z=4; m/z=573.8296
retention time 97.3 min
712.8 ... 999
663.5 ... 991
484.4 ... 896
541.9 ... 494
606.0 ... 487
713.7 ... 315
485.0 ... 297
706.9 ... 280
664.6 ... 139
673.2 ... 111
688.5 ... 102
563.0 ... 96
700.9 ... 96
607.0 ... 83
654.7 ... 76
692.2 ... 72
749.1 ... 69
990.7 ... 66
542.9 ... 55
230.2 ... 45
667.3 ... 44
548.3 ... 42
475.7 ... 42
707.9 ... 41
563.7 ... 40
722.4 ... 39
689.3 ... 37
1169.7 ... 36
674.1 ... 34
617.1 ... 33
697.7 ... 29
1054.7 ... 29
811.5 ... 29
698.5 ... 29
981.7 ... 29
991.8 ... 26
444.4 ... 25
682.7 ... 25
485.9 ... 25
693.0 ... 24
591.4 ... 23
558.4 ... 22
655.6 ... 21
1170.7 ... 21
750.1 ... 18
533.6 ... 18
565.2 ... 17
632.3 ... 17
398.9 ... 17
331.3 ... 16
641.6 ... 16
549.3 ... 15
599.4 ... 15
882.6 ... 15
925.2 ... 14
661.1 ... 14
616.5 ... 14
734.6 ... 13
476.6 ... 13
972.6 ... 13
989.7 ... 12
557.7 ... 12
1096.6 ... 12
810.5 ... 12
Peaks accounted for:
ion	m/z
y6++	484.4
y7++	541.9
y12++	981.7
b2	444.4
b3	591.4
b5++	548.3
b6++	606.0
b7++	663.5
b8++	692.2
b9++	749.1
b11+++	673.2
b12+++	706.9
b12-H2O+++	700.9
Best match: (+229.16)-TIFFK(+229.16)DDGNYK(+229.16)TR
Reliability: 0.99
Formula: C97[13C]12H169N22[15N]3O28
Calculated mass: 2291.2883 Da
Intensity explained: 53%
Protein match: Green fluorescent protein (GFP, P42212)
Location: 97-109
Taxon: Aequorea victoria
Order not fixed by the main ion series: F4-K5, Y10-K11

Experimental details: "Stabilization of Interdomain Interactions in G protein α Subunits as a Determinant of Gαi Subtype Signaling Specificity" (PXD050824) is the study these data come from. The sample comes from Homo sapiens. Proteins were subjected to digestion with trypsin. Instrument: Orbitrap Fusion (fragmentation by CID). Fragment m/z values are accurate only to about 0.5.